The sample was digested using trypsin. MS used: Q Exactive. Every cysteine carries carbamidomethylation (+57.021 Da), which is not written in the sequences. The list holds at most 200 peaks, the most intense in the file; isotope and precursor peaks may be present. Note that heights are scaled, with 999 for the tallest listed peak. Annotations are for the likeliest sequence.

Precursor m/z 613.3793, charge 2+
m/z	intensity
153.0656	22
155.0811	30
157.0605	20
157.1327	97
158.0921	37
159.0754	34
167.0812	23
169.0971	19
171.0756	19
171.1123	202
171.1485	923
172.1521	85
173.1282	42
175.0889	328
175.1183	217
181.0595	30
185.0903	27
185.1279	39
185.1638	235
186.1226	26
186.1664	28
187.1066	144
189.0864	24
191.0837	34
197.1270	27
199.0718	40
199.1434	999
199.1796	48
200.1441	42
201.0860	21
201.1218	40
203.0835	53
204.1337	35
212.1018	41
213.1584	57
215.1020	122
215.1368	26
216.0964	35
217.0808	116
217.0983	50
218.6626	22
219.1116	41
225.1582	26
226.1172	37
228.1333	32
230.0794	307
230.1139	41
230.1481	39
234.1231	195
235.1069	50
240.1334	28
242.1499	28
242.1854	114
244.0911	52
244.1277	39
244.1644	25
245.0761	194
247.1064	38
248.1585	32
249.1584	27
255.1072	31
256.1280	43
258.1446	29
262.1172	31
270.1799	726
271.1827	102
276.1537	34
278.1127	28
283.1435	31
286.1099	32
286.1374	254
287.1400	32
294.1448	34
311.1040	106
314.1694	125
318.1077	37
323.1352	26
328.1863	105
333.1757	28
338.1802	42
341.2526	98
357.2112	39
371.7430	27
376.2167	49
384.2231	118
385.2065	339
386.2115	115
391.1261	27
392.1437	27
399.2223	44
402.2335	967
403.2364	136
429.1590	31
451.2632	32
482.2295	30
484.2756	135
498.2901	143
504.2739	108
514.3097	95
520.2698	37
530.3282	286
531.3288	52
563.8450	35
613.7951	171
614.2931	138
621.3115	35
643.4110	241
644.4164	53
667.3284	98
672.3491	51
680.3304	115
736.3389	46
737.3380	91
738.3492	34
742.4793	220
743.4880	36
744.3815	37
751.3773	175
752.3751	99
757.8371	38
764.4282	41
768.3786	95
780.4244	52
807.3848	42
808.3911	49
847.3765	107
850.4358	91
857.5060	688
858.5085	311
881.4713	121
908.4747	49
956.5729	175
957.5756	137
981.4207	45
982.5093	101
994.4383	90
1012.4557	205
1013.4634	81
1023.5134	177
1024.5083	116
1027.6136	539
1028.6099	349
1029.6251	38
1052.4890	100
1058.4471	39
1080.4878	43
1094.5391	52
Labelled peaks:
248.1585 y2
402.2335 y4
530.3282 y5
643.4110 y6
742.4793 y7
371.7430 y7^2
857.5060 y8
956.5729 y9
1027.6136 y10
514.3097 y10^2
563.8450 y11^2
199.1434 b2
270.1799 b3
484.2756 b5
230.1481 y2-H2O
384.2231 y4-H2O
385.2065 y4-NH3
171.1485 a2
242.1854 a3
155.0811 int PG
159.0754 int GT
171.1123 int VA
185.1638 int VI-CO
187.1066 int VD-CO
213.1584 int VI
215.1020 int VD
256.1280 int PGT
286.1374 int AVD
314.1694 int VDV
328.1863 int DVI
341.2526 int VIK
172.1521 a2 iso1
186.1664 int VI-CO iso1
200.1441 b2 iso1
271.1827 b3 iso1
287.1400 int AVD iso1
386.2115 y4-NH3 iso1
403.2364 y4 iso1
531.3288 y5 iso1
644.4164 y6 iso1
743.4880 y7 iso1
858.5085 y8 iso1
957.5756 y9 iso1
1028.6099 y10 iso1
Call: VVAVDVIKPGTK
P(correct): 0.99
Share of listed intensity explained: 59%
Backbone bonds with an ion: 9 of 11
Stretches of unproven order: P9-G10, T11-K12